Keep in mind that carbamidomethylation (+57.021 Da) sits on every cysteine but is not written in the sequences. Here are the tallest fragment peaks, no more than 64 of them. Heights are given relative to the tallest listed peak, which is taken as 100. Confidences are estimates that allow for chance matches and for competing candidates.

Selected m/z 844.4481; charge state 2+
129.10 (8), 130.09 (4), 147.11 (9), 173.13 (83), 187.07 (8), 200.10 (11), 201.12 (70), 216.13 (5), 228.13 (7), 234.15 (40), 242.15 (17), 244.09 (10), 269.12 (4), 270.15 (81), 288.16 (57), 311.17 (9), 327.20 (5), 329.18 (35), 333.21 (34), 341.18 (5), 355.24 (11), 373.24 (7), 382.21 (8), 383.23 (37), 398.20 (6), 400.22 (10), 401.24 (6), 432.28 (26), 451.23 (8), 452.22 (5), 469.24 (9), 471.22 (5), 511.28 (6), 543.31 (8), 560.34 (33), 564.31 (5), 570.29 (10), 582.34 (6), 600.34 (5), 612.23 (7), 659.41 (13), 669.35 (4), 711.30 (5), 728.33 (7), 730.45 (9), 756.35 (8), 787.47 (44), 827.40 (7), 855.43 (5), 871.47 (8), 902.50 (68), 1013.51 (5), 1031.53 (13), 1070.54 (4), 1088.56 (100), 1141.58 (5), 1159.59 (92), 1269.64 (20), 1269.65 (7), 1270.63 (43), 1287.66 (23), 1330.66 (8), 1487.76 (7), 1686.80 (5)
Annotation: 147.11 is y1 +K, 234.15 is y2 +S, 333.21 is y3 +V, 432.28 is y4 +V, 560.34 is y5 +Q, 659.41 is y6 +V, 730.45 is y7 +A, 787.47 is y8 +G, 902.50 is y9 +N[Deamidated], 1031.53 is y10 +E, 1088.56 is y11 +G, 1159.59 is y12 +A, 1287.66 is y13 +Q, 1487.76 is y15 +SI, 201.12 is b2 +SI, 288.16 is b3 +S, 401.24 is b4 +I, 600.34 is b6 +QA, 129.10 is y1-H2O, 130.09 is y1-NH3, 216.13 is y2-H2O, 543.31 is y5-NH3, 1141.58 is y12-H2O, 1269.64 is y13-H2O, 1270.63 is y13-NH3, 270.15 is b3-H2O, 383.23 is b4-H2O, 511.28 is b5-H2O, 173.13 is a2, 373.24 is a4, 187.07 is internal GE, 200.10 is internal QA, 228.13 is internal VQ, 242.15 is internal IQ, 244.09 is internal N[Deamidated]GA, 311.17 is internal SIQ-H2O, 327.20 is internal VQV, 329.18 is internal SIQ, 400.22 is internal SIQA
Putative IDs:
- SISIQAGEN[Deamidated]GAVQVVSK: very high
Modified residues: deamidation on N9
Mass error: +1.7 ppm
Explained intensity: 87%
Backbone bonds with an ion: 15 of 16
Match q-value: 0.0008
Protein's organism: Verticillium dahliae

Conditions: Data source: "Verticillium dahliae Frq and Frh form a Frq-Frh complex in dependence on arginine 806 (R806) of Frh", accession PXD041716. The sample derives from Verticillium dahliae JR2. Experimental condition: strain: JR2; material: mycelium; medium: simulated xylem medium; time: 2 days; extract: GFP pull-down eluate. Protein cleavage by trypsin. Which instrument? Q Exactive HF. These are deconvoluted peaks, so an ion of higher charge, the precursor included, can appear at its 1+ m/z.